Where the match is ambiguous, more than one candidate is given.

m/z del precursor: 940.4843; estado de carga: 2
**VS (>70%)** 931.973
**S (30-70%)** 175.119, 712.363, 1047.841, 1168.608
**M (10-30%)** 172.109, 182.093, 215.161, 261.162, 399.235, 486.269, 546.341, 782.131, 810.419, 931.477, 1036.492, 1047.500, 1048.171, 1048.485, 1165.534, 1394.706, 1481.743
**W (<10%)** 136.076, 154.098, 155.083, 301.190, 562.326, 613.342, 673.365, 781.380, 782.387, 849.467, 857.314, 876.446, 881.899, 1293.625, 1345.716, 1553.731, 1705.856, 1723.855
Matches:
- RLESPEPEQQGLQAAAR - probable
Mods: none
Theoretical neutral mass: 1878.9548 Da
Error: -0.4 ppm
Cleavages seen: 6 of 16
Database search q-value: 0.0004
Protein match: Protein PIMREG (Pimreg, Q8BFY7)
Order taken from the database: L2-E3, P5-E6, P7-A14
Fragment annotation: y1 (175.119), b3 (399.235), b4 (486.269), b6 (712.363), b14++ (782.387), prec-H2O++ (931.477), prec-NH3++ (931.973), y11 (1168.608), y13 (1394.706), y14 (1481.743), b16 (1705.856), y16 (1723.855)

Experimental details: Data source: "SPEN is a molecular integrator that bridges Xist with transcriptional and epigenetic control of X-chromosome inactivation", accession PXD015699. Organism: Mus musculus. Sample conditions: material: nuclear extract; extract: GFP-trap immunoprecipitate. The digesting enzyme was trypsin. Spectra were acquired by HCD fragmentation; the instrument was Q Exactive HF-X.